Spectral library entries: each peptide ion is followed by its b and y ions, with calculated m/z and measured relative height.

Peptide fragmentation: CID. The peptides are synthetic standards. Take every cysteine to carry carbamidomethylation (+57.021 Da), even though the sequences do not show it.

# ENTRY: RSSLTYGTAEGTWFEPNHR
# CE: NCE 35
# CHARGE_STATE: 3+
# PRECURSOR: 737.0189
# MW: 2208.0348
244.140/40 <b2>
262.140/40 <y4^2>
273.156/10 <b5^2>
312.178/50 <y2>
326.662/20 <y5^2>
331.172/20 <b3>
354.687/20 <b6^2>
383.198/40 <b7^2>
400.196/130 <y6^2>
426.221/60 <y3>
433.722/30 <b8^2>
444.257/60 <b4>
493.236/120 <y7^2>
523.274/1000 <y4>
533.762/80 <b10^2>
543.759/50 <y8^2>
545.304/170 <b5>
562.273/70 <b11^2>
572.270/130 <y9^2>
612.796/70 <b12^2>
636.791/70 <y10^2>
652.316/520 <y5>
672.310/90 <y11^2>
705.836/300 <b13^2>
708.367/210 <b6>
722.834/190 <y12^2>
751.345/40 <y13^2>
765.389/60 <b7>
779.370/40 <b14^2>
799.385/790 <y6>
832.876/20 <y14^2>
843.892/50 <b15^2>
866.437/190 <b8>
892.418/40 <b16^2>
937.474/240 <b9>
939.942/50 <y16^2>
949.439/20 <b17^2>
983.458/30 <y17^2>
985.464/300 <y7>
1017.969/120 <b18^2>
1026.974/50 <y18^2>
1066.516/310 <b10>
1086.512/100 <y8>
1123.538/190 <b11>
1143.533/160 <y9>
1224.585/260 <b12>
1272.576/50 <y10>
1343.613/10 <y11>
1410.665/80 <b13>
1686.776/20 <b15>

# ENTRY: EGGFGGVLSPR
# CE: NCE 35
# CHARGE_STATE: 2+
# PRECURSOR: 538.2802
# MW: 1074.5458
175.119/30 <y1>
244.093/20 <b3>
272.172/340 <y2>
359.204/1000 <y3>
391.161/50 <b4>
416.737/20 <y8^2>
445.248/30 <y9^2>
448.183/30 <b5>
472.288/620 <y4>
473.759/140 <y10^2>
505.204/10 <b6>
571.356/110 <y5>
604.273/100 <b7>
628.378/190 <y6>
685.399/340 <y7>
717.357/160 <b8>
804.389/70 <b9>
832.468/40 <y8>
889.489/20 <y9>

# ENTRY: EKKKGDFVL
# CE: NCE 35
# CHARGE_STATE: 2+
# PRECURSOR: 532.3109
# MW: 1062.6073
231.170/111 <y2>
378.239/111 <y3>
466.764/1000 <b8^2>
467.790/667 <y8^2>
514.335/944 <b4>
678.382/167 <y6>
686.383/111 <b6>
806.477/333 <y7>
833.452/56 <b7>

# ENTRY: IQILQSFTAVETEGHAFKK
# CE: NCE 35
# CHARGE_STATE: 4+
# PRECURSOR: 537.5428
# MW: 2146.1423
242.150/303 <b2>
344.200/61 <y6^2>
355.234/151 <b3>
382.536/61 <y10^3>
439.898/394 <y12^3>
459.246/121 <y8^2>
468.318/91 <b4>
488.921/182 <y13^3>
493.313/394 <y4>
517.932/121 <y14^3>
523.767/242 <y9^2>
560.618/30 <y15^3>
573.301/394 <y10^2>
596.377/121 <b5>
598.312/91 <y16^3>
608.820/455 <y11^2>
630.372/1000 <y5>
636.007/394 <y17^3>
659.344/909 <y12^2>
667.686/91 <b18^3>
678.693/30 <y18^3>
683.409/182 <b6>
732.878/273 <y13^2>
776.394/455 <y14^2>
830.477/91 <b7>
840.423/30 <y15^2>

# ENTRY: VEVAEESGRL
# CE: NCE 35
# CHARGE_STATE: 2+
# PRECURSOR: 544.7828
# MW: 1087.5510
229.118/680 <b2>
288.203/30 <y2>
328.187/340 <b3>
345.224/230 <y3>
381.193/20 <y7^2>
399.224/180 <b4>
430.727/310 <y8^2>
432.257/390 <y4>
479.235/980 <b9^2>
495.249/40 <y9^2>
528.266/150 <b5>
561.299/470 <y5>
657.309/140 <b6>
690.342/570 <y6>
744.341/100 <b7>
761.379/770 <y7>
801.362/20 <b8>
860.447/1000 <y8>
957.464/60 <b9>
989.490/30 <y9>

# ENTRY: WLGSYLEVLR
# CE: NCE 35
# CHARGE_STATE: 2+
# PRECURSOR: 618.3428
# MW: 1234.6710
288.203/50 <y2>
300.171/170 <b2>
357.192/30 <b3>
387.271/60 <y3>
444.224/30 <b4>
468.761/20 <y8^2>
516.314/110 <y4>
607.287/50 <b5>
629.398/140 <y5>
720.372/30 <b6>
792.461/110 <y6>
849.414/20 <b7>
879.493/70 <y7>
936.515/1000 <y8>
948.483/30 <b8>
1049.599/50 <y9>
1061.567/30 <b9>

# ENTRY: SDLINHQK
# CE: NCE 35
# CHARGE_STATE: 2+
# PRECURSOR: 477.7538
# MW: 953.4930
147.113/38 <y1>
203.066/77 <b2>
275.171/154 <y2>
316.150/372 <b3>
320.182/38 <y5^2>
376.724/1000 <y6^2>
404.701/38 <b7^2>
412.230/154 <y3>
429.234/154 <b4>
434.238/167 <y7^2>
526.273/680 <y4>
543.277/38 <b5>
639.357/513 <y5>
680.336/231 <b6>
752.441/179 <y6>
808.395/128 <b7>

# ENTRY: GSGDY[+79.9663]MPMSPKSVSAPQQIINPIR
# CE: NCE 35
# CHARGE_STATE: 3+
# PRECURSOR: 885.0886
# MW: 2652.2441
288.203/10 <y2>
317.109/20 <b4>
385.256/240 <y3>
427.266/20 <y7^2>
491.296/20 <y8^2>
499.299/330 <y4>
539.822/990 <y9^2>
560.139/90 <b5>
575.341/80 <y10^2>
612.383/530 <y5>
616.230/40 <b11^2>
618.857/30 <y11^2>
659.746/30 <b12^2>
668.391/40 <y12^2>
691.179/240 <b6>
709.280/80 <b13^2>
711.907/80 <y13^2>
725.467/350 <y6>
752.796/50 <b14^2>
775.954/50 <y14^2>
788.232/60 <b7>
824.481/840 <y15^2>
836.841/310 <b16^2>
853.525/700 <y7>
867.997/550 <y16^2>
900.870/20 <b17^2>
919.273/130 <b8>
933.517/40 <y17^2>
964.900/70 <b18^2>
981.584/1000 <y8>
1006.305/150 <b9>
1021.442/90 <b19^2>
1047.564/320 <y19^2>
1077.984/50 <b20^2>
1078.637/620 <y9>
1103.357/20 <b10>
1135.005/110 <b21^2>
1149.674/120 <y10>
1169.078/190 <y20^2>
1183.531/20 <b22^2>
1226.592/90 <y21^2>
1231.452/60 <b11>
1236.706/180 <y11>
1240.073/40 <b23^2>
1318.484/10 <b12>
1335.774/10 <y12>
1417.553/30 <b13>
1422.806/30 <y13>
1504.585/40 <b14>
1575.622/190 <b15>

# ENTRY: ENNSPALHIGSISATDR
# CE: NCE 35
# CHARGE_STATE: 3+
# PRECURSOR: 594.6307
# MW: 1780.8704
244.093/10 <b2>
331.677/20 <y6^2>
391.194/60 <y3>
445.168/20 <b4>
462.231/120 <y4>
488.746/10 <b9^2>
517.257/10 <b10^2>
528.775/50 <y10^2>
549.263/290 <y5>
585.317/110 <y11^2>
617.315/10 <b12^2>
620.836/50 <y12^2>
660.831/80 <b13^2>
662.347/40 <y6>
669.362/1000 <y13^2>
712.878/170 <y14^2>
749.379/30 <y7>
769.900/150 <y15^2>
806.400/50 <y8>
919.484/10 <y9>

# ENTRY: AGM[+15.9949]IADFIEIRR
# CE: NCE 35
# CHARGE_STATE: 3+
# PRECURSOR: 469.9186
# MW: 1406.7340
222.656/20 <y3^2>
276.101/170 <b3>
343.719/10 <y5^2>
389.185/60 <b4>
417.253/210 <y6^2>
460.222/30 <b5>
474.767/20 <y7^2>
510.285/1000 <y8^2>
566.827/950 <y9^2>
575.249/20 <b6>
640.345/280 <y10^2>
668.856/140 <y11^2>